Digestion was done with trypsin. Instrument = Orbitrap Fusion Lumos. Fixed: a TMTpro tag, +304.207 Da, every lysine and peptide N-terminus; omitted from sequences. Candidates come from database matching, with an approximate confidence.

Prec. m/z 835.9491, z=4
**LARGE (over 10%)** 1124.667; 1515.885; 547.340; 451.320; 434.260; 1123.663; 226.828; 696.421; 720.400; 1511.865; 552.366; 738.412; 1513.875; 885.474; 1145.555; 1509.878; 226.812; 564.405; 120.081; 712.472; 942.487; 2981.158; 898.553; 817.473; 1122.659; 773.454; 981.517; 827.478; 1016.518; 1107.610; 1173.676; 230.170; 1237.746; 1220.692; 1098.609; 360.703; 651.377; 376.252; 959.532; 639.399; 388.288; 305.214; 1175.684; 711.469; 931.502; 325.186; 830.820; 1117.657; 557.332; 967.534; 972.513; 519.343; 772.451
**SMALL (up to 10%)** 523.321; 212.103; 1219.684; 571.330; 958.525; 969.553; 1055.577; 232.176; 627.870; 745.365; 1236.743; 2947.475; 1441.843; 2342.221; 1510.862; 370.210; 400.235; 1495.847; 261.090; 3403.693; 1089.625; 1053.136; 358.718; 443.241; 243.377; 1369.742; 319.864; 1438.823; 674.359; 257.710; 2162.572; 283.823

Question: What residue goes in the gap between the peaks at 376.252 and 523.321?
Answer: Between the peaks lies a gap of 147.069, matching phenylalanine (F), for which the residue mass is 147.068.

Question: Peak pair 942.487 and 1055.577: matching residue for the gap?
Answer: The residue matching the gap of 113.090 is leucine or isoleucine (L/I), residue mass 113.084.

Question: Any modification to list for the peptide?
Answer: Negative.

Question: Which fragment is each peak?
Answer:
* 451.320 = y1 +K
* 552.366 = y2 +T
* 639.399 = y3 +S
* 696.421 = y4 +G
* 942.487 = y6 +DM
* 1055.577 = y7 +L
* 1098.609 = y15²⁺
* 376.252 = b1 +A
* 523.321 = b2 +F
* 651.377 = b3 +Q
* 738.412 = b4 +S
* 885.474 = b5 +F
* 1016.518 = b6 +M
* 1145.555 = b7 +E
* 981.517 = b12²⁺
* 720.400 = b4-H2O
* 972.513 = b12-H2O²⁺
* 325.186 = internal-PNL
* 817.473 = internal-PADKT
* 120.081 = immonium F
* 305.214 = intact tag

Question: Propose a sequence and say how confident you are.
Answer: AFQSFMEPADKTPNLLDMGSTK
How sure: near certain, 99%

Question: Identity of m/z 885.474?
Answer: m/z 885.474, ion b5, the first 5 residues (AFQSF), charge 1+.